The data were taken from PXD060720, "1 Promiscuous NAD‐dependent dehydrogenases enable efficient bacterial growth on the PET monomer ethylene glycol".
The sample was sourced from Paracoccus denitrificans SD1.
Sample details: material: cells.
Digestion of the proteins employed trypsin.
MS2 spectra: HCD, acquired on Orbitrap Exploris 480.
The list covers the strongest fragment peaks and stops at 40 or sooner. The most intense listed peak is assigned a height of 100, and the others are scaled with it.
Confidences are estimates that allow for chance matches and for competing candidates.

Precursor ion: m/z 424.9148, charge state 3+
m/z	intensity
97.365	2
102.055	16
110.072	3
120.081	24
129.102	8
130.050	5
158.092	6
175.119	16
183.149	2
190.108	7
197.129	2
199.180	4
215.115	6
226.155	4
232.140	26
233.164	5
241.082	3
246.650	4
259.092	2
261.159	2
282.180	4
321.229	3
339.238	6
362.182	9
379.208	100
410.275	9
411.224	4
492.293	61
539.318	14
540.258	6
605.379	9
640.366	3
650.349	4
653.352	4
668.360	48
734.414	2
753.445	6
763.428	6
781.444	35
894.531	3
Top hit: KPLAEELLFGR (0.99)
Mods: none
Chemical formula: C59H97N15O16
Theoretical neutral mass: 1271.7238 Da
Mass error: -0.9 ppm
Backbone bonds with an ion: 9 of 10
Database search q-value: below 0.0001
Protein: ATP-dependent Clp protease, ATP-binding subunit clpA (Pden_3812, A1B8N4)
Organism: Paracoccus denitrificans
Precursor neutral mass: 1271.723 Da
Peak identities:
97.365	2	?
102.055	16	Imm-E
110.072	3	?
120.081	24	Imm-F
129.102	8	?
130.050	5	?
158.092	6	y1-17
175.119	16	y1
183.149	2	?
190.108	7	y3^2
197.129	2	b4-17^2
199.180	4	?
215.115	6	y2-17
226.155	4	b2
232.140	26	y2
233.164	5	?
241.082	3	int(EE-18)
246.650	4	y4^2
259.092	2	int(EE)
261.159	2	b5-18^2
282.180	4	int(PLA)
321.229	3	b3-18
339.238	6	b3
362.182	9	y3-17
379.208	100	y3
410.275	9	b4
411.224	4	int(PLAE)
492.293	61	y4
539.318	14	b5
540.258	6	?
605.379	9	y5
640.366	3	a6
650.349	4	b6-18
653.352	4	int(PLAEEL)
668.360	48	b6
734.414	2	y6
753.445	6	a7
763.428	6	b7-18
781.444	35	b7
894.531	3	b8